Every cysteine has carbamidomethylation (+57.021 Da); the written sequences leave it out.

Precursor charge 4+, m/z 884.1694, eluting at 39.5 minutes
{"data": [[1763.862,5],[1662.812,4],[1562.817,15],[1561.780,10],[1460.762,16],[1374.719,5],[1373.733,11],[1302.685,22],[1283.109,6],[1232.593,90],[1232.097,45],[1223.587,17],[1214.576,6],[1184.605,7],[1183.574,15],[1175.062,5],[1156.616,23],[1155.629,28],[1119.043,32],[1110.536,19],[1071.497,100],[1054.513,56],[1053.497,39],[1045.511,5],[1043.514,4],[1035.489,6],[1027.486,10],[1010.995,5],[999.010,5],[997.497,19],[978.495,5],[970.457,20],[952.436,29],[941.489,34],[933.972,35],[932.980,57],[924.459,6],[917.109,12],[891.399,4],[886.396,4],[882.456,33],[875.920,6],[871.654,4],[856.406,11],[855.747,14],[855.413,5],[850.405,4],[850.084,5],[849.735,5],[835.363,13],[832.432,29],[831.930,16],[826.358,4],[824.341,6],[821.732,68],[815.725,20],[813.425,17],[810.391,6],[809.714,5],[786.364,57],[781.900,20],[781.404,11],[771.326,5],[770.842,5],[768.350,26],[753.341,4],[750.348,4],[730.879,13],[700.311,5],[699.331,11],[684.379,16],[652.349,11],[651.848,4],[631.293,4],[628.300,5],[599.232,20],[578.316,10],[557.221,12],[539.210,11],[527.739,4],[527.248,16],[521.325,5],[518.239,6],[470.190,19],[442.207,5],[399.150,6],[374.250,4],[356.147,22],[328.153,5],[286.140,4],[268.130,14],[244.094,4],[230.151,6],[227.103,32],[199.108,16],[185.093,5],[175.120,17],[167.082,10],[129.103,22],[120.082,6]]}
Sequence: KTPEGDASPSTPEENETTTTSAFTIQEYFAKR
Confidence: high
Mods: none
Elemental formula: C152H233N39O58
Explained intensity: 80%
Species: Homo sapiens
Measured neutral mass: 3532.648 Da
Order not fixed by the main ion series: K1-T2, P3-D6, T24-I25, A30-K31
Annotation: 175.120 (y1+), 374.250 (y3+), 521.325 (y4+), 684.379 (y5+), 813.425 (y6+), 941.489 (y7+), 1155.629 (y9+), 578.316 (y9++), 1302.685 (y10+), 651.848 (y10++), 1373.733 (y11+), 1460.762 (y12+), 730.879 (y12++), 1561.780 (y13+), 781.404 (y13++), 831.930 (y14++), 882.456 (y15++), 932.980 (y16++), 997.497 (y17++), 1054.513 (y18++), 1119.043 (y19++), 1183.574 (y20++), 1232.097 (y21++), 821.732 (y21+++), 855.413 (y22+++), 230.151 (b2+), 628.300 (b6+), 699.331 (b7+), 786.364 (b8+), 442.207 (b9++), 970.457 (b10+), 1071.497 (b11+), 770.842 (b15++), 835.363 (b16++), 924.459 (y7-NH3+), 1045.511 (y18-H2O++), 1110.536 (y19-NH3++), 1175.062 (y20-NH3++), 1223.587 (y21-NH3++), 768.350 (b8-H2O+), 952.436 (b10-H2O+), 1053.497 (b11-H2O+), 527.248 (b11-H2O++), 527.739 (b11-NH3++), 826.358 (b16-H2O++), 167.082 (internal SP-H2O), 185.093 (internal SP), 199.108 (internal TP), 227.103 (internal PE), 244.094 (internal EN), 268.130 (internal PST-H2O), 286.140 (internal PST), 328.153 (internal TPE), 356.147 (internal PEE), 399.150 (internal PEGD), 470.190 (internal PEEN), 557.221 (internal PEGDAS), 599.232 (internal PEENE), 120.082 (immonium F), 781.900 (y13++ isotope), 832.432 (y14++ isotope), 1232.593 (y21++ isotope)

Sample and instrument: The specimen is from Homo sapiens. For digestion, trypsin was used. Note that fragmentation was by HCD.